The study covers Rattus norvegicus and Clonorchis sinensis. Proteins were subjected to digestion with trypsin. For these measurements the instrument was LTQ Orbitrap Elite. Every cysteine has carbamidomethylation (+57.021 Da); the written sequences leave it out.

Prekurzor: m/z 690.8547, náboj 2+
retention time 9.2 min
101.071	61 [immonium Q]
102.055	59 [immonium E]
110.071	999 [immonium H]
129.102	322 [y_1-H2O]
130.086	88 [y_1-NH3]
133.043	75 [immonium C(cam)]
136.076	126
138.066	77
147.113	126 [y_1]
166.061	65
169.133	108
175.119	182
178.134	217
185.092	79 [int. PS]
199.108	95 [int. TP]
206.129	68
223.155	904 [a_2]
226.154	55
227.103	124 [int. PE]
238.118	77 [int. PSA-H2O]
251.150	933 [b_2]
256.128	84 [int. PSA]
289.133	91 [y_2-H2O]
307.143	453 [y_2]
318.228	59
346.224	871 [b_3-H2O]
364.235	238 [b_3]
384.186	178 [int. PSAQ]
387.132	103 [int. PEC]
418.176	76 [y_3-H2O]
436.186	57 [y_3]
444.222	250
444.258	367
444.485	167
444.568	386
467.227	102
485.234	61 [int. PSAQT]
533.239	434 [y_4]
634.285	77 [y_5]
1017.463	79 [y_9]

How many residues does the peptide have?
Peptide length = 12 residues.

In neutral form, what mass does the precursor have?
1379.695 Da; that is (m/z − 1.00728) times 2.

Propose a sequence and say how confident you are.
HLIPSAQTPECK
Certainty: 99%

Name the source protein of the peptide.
Tyrosine 3-monooxygenase/tryptophan 5-monooxygenase activation protein (CLF_102397, G7Y7U4, Clonorchis sinensis), residues 84 to 95; number of other genes with the same peptide: 1.

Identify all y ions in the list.
y1, y2, y3, y4, y5 and y9.

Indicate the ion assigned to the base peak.
m/z 110.071 is identified as immonium H, representing the immonium ion of histidine.